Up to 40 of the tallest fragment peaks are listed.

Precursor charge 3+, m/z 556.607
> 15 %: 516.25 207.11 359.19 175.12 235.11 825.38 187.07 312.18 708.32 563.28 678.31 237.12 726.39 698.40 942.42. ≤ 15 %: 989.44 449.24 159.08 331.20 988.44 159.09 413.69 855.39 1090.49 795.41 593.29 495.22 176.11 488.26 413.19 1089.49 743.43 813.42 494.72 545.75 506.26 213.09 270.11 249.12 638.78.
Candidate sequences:
- RNTSGPLSFDSFPDK, 99%
Modified residues: none
Backbone bonds with an ion: 7 of 14
Organism: Danio rerio
Annotation:
516.25,b(5)
359.19,y(3)
708.32,y(6)
726.39,b(7)
698.40,a(7)
942.42,y(8)
855.39,y(7)
795.41,b(8)-18
593.29,y(5)
488.26,a(5)
813.42,b(8)
506.26,y(4)

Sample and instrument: The sample analysed here came from Danio rerio. The proteins were cleaved with trypsin. The spectra were recorded with HCD fragmentation.